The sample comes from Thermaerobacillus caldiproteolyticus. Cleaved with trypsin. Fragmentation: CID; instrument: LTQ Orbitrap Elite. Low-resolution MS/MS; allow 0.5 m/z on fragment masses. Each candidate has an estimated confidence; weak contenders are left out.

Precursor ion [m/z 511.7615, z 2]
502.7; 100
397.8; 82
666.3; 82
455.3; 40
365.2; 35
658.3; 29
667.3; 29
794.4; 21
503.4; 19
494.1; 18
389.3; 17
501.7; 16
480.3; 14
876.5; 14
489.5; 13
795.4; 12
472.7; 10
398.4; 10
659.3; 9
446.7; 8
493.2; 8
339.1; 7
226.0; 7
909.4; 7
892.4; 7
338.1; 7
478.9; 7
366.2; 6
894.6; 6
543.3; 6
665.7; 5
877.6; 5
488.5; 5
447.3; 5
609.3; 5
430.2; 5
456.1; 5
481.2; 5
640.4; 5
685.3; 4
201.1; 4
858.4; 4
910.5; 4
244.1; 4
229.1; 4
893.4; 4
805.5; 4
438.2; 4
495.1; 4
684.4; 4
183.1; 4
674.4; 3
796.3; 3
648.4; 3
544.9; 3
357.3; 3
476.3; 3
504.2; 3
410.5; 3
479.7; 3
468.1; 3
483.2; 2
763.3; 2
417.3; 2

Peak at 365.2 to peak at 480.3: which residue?
The gap comes to 115.1. The residue that fits is aspartate (D), residue mass 115.0.

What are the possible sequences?
  LDKGEDFAK [0.99]

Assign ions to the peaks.
229.1 (b2) | 339.1 (b3-H2O) | 357.3 (b3) | 365.2 (y3) | 366.2 (y3 13C) | 397.8 (y7^2) | 455.3 (y8^2) | 480.3 (y4) | 481.2 (y4 13C) | 502.7 (prec-H2O^2) | 543.3 (b5) | 609.3 (y5) | 640.4 (b6-H2O) | 658.3 (b6) | 659.3 (b6 13C) | 666.3 (y6) | 667.3 (y6 13C) | 794.4 (y7) | 795.4 (y7 13C) | 805.5 (b7) | 858.4 (b8-H2O) | 876.5 (b8) | 877.6 (b8 13C) | 892.4 (y8-NH3) | 893.4 (y8-NH3 13C) | 909.4 (y8) | 910.5 (y8 13C)

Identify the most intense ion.
The peak at m/z 502.7 comes from prec-H2O^2, that is, the whole peptide after loss of water.

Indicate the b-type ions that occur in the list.
b2, b3, b5, b6, b7 and b8.